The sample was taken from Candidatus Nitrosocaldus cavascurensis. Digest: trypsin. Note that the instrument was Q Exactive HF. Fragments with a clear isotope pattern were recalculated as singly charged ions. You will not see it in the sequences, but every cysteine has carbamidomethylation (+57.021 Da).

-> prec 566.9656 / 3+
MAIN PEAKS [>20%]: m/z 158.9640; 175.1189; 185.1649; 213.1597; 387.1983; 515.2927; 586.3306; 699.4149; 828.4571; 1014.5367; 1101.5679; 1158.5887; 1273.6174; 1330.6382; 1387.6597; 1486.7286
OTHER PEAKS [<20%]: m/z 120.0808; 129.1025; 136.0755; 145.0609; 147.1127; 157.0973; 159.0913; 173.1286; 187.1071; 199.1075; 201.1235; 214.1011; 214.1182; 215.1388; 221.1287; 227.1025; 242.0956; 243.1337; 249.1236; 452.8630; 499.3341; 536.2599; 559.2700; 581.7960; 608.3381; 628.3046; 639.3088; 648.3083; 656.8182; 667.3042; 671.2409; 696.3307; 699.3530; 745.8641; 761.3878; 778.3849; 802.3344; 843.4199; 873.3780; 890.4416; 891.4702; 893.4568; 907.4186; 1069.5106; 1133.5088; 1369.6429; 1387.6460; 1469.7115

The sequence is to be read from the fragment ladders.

Precursor record: m/z 566.9656 | charge 3+ | neutral mass 1697.875 Da.

The y series is read from the C-terminus and starts from water plus a proton (19.018):
y1 175.1189: +156.1011 = R
y3 387.1983: +212.0794 = possibly D + P
y4 515.2927: +128.0944 = K
y5 586.3306: +71.0379 = A
y6 699.4149: +113.0843 = L/I
y7 828.4571: +129.0422 = E
y8 1014.5367: +186.0796 = W
y9 1101.5679: +87.0312 = S
y10 1158.5887: +57.0208 = G
y11 1273.6174: +115.0287 = a mass that would fit D
y12 1330.6382: +57.0208 = G
y13 1387.6597: +57.0215 = G
y14 1486.7286: +99.0689 = V
From the final y ion to the full peptide (MH+): 212.15 = possibly L/I + V

That gives <gap 212.15>VGG<gap 115.0287>GSWELAK<gap 212.0794>R; these steps do not settle the rest. Each L may be isoleucine.

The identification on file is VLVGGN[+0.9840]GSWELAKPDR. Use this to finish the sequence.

212.15 = VL (calculated 212.152)
115.0287 = N[+0.9840] (calculated 115.027)
212.0794 = PD (calculated 212.080)
Its calculated mass is 1697.874 Da, and the precursor gives 1697.875.

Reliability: very strong, 98%
Peak labels: 129.1025 int(VG-28), 145.0609 int(GS), 157.0973 int(VG), 159.0913 W immonium, 175.1189 y1, 185.1649 a2, 213.1597 b2, 214.1182 int(VGG), 215.1388 int(EL-28), 243.1337 int(EL), 387.1983 y3, 515.2927 y4, 586.3306 y5, 628.3046 y11-18^2+, 656.8182 y12-18^2+, 699.4149 y6, 828.4571 y7, 1014.5367 y8, 1101.5679 y9, 1158.5887 y10, 1273.6174 y11, 1330.6382 y12, 1369.6429 y13-18, 1387.6597 y13, 1469.7115 y14-17, 1486.7286 y14